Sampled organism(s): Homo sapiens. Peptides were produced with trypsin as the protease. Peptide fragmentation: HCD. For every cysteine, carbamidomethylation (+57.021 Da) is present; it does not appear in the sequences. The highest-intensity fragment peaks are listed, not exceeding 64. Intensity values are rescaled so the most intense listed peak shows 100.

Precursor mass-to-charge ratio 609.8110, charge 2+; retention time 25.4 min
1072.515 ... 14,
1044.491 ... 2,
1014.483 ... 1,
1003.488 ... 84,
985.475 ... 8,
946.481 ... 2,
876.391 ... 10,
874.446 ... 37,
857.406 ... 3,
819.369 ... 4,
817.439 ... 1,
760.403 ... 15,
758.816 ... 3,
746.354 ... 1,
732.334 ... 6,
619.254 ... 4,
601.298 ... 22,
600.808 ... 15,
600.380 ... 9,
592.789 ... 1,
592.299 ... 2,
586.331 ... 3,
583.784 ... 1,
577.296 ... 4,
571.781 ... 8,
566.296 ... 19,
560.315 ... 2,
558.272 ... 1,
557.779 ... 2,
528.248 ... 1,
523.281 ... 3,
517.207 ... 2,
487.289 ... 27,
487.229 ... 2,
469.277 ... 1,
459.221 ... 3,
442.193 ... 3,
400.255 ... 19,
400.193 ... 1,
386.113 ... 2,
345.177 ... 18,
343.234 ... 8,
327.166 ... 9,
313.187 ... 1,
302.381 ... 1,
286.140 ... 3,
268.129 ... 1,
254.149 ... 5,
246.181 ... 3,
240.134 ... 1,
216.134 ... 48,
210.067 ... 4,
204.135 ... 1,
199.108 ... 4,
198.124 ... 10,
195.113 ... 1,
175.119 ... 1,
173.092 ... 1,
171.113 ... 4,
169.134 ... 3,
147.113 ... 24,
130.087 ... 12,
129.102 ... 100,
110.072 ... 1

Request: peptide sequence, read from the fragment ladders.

Precursor neutral mass is 1217.607 Da (m/z 609.8110, charge state 2+).

The y series goes from the C-terminus, and its starting value is water plus a proton (19.018):
y1 147.113: +128.095 = K
y2 246.181: +99.068 = V
y3 343.234: +97.053 = P
y4 400.255: +57.021 = G
y5 487.289: +87.034 = S
y6 600.380: +113.091 = L/I
y7 760.403: +160.023 = C(+57.02)
y8 874.446: +114.043 = N
y9 1003.488: +129.042 = E
The last y ion falls 215.13 short of MH+, which corresponds to perhaps K + S (order unknown)

Beginning at a proton (1.007), read the b ions from the N-terminus:
b2 216.134: +215.127 = perhaps K + S (order unknown)
b3 345.177: +129.043 = E
b4 459.221: +114.044 = N
b5 619.254: +160.033 = C(+57.02)
b6 732.334: +113.080 = L/I
b7 819.369: +87.035 = S
b8 876.391: +57.022 = G
b10 1072.515: +196.124 = perhaps P + V (order unknown)
What remains between the final b ion and the whole peptide (MH+, less water)? 128.09 = K

Together the steps give [215.127 Da]ENCLSGPVK, with each open stretch written as its mass. L = Leu or Ile.

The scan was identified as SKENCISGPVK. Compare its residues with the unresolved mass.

215.127 = SK (calculated 215.127)
The peptide's calculated mass is 1217.607 Da.

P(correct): 0.99
Matched peaks: y1 at 147.113; y2 at 246.181; y3 at 343.234; y4 at 400.255; y5 at 487.289; y6 at 600.380; y7 at 760.403; y8 at 874.446; y9 at 1003.488; y10(2+) at 566.296; b2 at 216.134; b3 at 345.177; b4 at 459.221; b5 at 619.254; b6 at 732.334; b7 at 819.369; b8 at 876.391; b9(2+) at 487.229; b10 at 1072.515; y1-H2O at 129.102; y1-NH3 at 130.087; y5-H2O at 469.277; y9-H2O at 985.475; y10-NH3(2+) at 557.779; b2-H2O at 198.124; b2-NH3 at 199.108; b3-H2O at 327.166; b4-NH3 at 442.193; b10-NH3(2+) at 528.248; p-H2O(2+) at 600.808; p-NH3(2+) at 601.298; internal GPV at 254.149; internal ENCI at 517.207